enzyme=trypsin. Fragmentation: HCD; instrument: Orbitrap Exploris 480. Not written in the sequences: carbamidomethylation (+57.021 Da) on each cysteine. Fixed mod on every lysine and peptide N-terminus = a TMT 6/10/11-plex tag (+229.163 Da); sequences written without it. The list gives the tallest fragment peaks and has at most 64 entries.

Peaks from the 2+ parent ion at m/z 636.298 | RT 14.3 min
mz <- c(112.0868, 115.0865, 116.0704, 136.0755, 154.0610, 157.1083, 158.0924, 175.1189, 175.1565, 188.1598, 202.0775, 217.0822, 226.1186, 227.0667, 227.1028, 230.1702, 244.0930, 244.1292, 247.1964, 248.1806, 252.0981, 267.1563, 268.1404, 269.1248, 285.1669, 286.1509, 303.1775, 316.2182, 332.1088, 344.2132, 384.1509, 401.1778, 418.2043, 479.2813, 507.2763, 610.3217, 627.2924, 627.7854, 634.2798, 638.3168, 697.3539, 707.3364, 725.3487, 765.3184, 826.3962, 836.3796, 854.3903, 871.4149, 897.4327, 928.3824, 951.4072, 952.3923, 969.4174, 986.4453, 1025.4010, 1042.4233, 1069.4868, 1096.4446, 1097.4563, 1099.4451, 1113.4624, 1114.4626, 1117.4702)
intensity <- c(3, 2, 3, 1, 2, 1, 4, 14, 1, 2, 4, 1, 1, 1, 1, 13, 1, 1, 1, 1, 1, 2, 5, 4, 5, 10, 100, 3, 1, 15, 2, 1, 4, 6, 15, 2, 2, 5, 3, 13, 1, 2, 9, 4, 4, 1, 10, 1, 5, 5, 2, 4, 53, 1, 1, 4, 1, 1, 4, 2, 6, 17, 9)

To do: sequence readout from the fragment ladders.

The precursor appears at m/z 636.298 with charge 2+; its neutral mass is 1270.581 Da.

Take water plus a proton (19.018) as the start and read the y series from the C-terminus:
y1 175.1189: +156.1011 = R
y2 303.1775: +128.0586 = Q
y3 418.2043: +115.0268 = D
y5 634.2798: +216.0755 = a gap, perhaps D + T, or E + S
y6 765.3184: +131.0386 = M
y7 928.3824: +163.0640 = Y
Subtract the last y ion from the whole peptide (MH+): 343.21 = N with the terminal +229.16

b ions in order from the N-terminus, measured from a proton (1.007):
b1 344.2132: +343.2059 = N with the terminal +229.16
b2 507.2763: +163.0631 = Y
b3 638.3168: +131.0405 = M
b4 725.3487: +87.0319 = S
b5 854.3903: +129.0416 = E
b6 969.4174: +115.0271 = D
Last b -> MH+ - H2O (whole peptide): 284.16 = a gap, perhaps Q + R

The assignment is NYMSEDQR, and calculation gives its mass as 1270.581 Da.

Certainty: high, 99%
Assignments:
- R-NH3 immonium, 112.0868
- Y immonium, 136.0755
- y1-H2O, 157.1083
- y1-NH3, 158.0924
- y1, 175.1189
- SE internal, 217.0822
- intact tag, 230.1702
- DQ internal, 244.0930
- y2-H2O, 285.1669
- y2-NH3, 286.1509
- y2, 303.1775
- a1, 316.2182
- SED internal, 332.1088
- b1, 344.2132
- y3-NH3, 401.1778
- y3, 418.2043
- a2, 479.2813
- b2, 507.2763
- a3, 610.3217
- parent-H2O++, 627.2924
- parent-NH3++, 627.7854
- y5, 634.2798
- b3, 638.3168
- a4, 697.3539
- b4-H2O, 707.3364
- b4, 725.3487
- y6, 765.3184
- a5, 826.3962
- b5-H2O, 836.3796
- b5, 854.3903
- y7, 928.3824
- b6-H2O, 951.4072
- b6-NH3, 952.3923
- b6, 969.4174